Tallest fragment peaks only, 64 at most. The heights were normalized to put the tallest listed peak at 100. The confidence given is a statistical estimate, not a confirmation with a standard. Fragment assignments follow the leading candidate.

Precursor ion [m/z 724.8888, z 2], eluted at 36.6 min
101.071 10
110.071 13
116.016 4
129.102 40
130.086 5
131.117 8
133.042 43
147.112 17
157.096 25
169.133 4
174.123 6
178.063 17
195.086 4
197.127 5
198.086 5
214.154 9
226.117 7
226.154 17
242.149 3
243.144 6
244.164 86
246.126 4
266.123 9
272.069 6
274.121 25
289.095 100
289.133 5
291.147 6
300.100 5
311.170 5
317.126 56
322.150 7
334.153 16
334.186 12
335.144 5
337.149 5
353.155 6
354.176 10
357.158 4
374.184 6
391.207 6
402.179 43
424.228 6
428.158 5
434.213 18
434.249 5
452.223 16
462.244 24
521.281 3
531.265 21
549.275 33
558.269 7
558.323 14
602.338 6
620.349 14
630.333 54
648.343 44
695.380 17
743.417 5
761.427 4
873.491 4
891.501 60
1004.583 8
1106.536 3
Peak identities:
| m/z | ion |
|---|---|
| 101.071 | imm. Q |
| 110.071 | imm. H |
| 129.102 | a1 |
| 130.086 | y1-NH3 |
| 133.042 | imm. C(cam) |
| 147.112 | y1 |
| 157.096 | b1 |
| 226.154 | y2-H2O |
| 244.164 | y2 |
| 266.123 | int. HGA |
| 289.133 | a2 |
| 317.126 | b2 |
| 334.186 | int. PVH |
| 353.155 | int. HGAS |
| 391.207 | int. PVHG |
| 402.179 | int. C(+57.02)QI |
| 428.158 | b3-NH3 |
| 462.244 | int. PVHGA |
| 549.275 | int. PVHGAS |
| 558.269 | b4 |
| 558.323 | y6 |
| 695.380 | y7 |
| 873.491 | y9-H2O |
| 891.501 | y9 |
| 1004.583 | y10 |
| 1106.536 | b10 |
Interpretation: (+43.01)-LC(+57.02)QIPVHGASVPK [99%]
PTMs: carbamylation on the N-terminus and carbamidomethylation on C2
Precursor error: +1.7 ppm
Cleavages seen: 9 of 12
Residues whose order the peaks leave open: P5-V6, G8-S10

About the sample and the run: The sample comes from Homo sapiens. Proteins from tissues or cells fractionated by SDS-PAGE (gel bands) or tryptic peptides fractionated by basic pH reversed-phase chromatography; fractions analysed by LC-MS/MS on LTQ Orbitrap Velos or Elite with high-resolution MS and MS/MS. Recorded for this sample: clinical group: histologically normal; time: adult; material: platelets; extract: basic reversed-phase peptide fractionation; method: basic reversed-phase fractionation, LTQ Orbitrap Velos; fraction: 13. The digest was prepared with trypsin. Fragmentation was done with HCD.